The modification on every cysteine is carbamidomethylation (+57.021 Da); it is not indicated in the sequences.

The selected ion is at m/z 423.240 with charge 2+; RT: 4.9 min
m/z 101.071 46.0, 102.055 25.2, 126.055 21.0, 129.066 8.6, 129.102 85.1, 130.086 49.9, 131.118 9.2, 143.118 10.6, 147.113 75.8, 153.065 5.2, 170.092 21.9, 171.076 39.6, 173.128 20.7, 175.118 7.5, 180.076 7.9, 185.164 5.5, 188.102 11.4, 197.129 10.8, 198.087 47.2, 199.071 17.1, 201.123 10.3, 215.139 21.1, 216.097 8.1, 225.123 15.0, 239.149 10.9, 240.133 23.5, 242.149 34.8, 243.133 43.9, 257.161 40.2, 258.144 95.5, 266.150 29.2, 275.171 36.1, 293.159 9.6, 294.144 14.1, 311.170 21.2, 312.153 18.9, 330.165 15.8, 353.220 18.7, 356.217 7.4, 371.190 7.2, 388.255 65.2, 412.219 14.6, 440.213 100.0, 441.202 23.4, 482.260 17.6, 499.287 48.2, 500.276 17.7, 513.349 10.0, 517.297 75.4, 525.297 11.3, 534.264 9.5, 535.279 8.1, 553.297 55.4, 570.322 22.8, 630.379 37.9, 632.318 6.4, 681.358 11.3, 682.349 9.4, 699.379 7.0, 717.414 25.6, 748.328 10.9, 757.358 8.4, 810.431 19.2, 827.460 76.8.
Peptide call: QSLELQK
Confidence: near certain, 99%
Alternative assignments: none in contention
PTMs: none
Elemental formula: C36H64N10O13
Theoretical neutral mass: 844.4654 Da
Bond coverage: 6 of 6
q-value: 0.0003
Measured neutral mass: 844.465 Da
Residues the ladder does not order: none
Peak identities:
- y1 +K, 147.113
- y2 +Q, 275.171
- y3 +L, 388.255
- y4 +E, 517.297
- y5 +L, 630.379
- y6 +S, 717.414
- b2 +QS, 216.097
- y1-H2O, 129.102
- y1-NH3, 130.086
- y2-H2O, 257.161
- y2-NH3, 258.144
- y4-H2O, 499.287
- y4-NH3, 500.276
- b2-H2O, 198.087
- b2-NH3, 199.071
- b3-H2O, 311.170
- b3-NH3, 312.153
- b4-H2O, 440.213
- b5-H2O, 553.297
- b6-H2O, 681.358
- a1, 101.071
- a2, 188.102
- internal SL-CO, 173.128
- internal SL, 201.123
- internal LE-CO, 215.139
- internal LE-H2O, 225.123
- internal LQ, 242.149
- internal LE, 243.133
- internal SLE, 330.165
- internal LEL, 356.217
- internal ELQ, 371.190
- immonium E, 102.055

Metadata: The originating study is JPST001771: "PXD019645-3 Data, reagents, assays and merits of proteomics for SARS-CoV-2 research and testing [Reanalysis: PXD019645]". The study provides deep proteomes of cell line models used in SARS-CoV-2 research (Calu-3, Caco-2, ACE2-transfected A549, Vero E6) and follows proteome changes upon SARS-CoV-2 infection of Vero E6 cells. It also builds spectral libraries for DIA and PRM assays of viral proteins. Recorded for this sample: material: cells. Proteolytic enzyme: trypsin. The data come from Orbitrap Fusion Lumos.